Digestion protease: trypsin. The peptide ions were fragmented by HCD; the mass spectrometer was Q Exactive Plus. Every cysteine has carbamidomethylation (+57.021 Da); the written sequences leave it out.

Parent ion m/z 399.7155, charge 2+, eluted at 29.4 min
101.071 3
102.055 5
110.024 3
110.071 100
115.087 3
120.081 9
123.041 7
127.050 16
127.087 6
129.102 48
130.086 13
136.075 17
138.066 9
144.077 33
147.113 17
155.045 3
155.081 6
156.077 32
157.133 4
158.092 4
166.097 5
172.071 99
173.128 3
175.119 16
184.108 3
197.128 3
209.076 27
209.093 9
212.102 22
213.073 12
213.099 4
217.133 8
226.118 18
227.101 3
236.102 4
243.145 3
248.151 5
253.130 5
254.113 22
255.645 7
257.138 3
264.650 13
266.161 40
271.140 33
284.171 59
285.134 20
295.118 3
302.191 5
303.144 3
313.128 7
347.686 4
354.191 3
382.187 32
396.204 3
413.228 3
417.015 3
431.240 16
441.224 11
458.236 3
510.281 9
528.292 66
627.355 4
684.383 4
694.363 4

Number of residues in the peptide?
It has 7 residues.

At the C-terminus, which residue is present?
Residue: lysine (K).

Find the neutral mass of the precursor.
797.416 Da, from (m/z − 1.00728) × 2.

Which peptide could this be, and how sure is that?
NGVPFHK 0.99

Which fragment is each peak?
ion	m/z
imm(H)	110.07
b2	172.07
y4	528.29
y2	284.17
y1-18	129.10
y2-18	266.16
a2	144.08
b3	271.14
int PFH	382.19
b3-17	254.11
int FH	285.13
y1	147.11
y3	431.24
y4(2+)	264.65
y1-17	130.09
imm(F)	120.08
y4-18	510.28
b3-18	253.13
y6	684.38
y5	627.36
y3-18	413.23
b2-17	155.05
int FH-28	257.14
int VP	197.13
a3	243.15

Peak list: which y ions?
y1, y2, y3, y4, y5 and y6.

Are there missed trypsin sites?
No missed sites.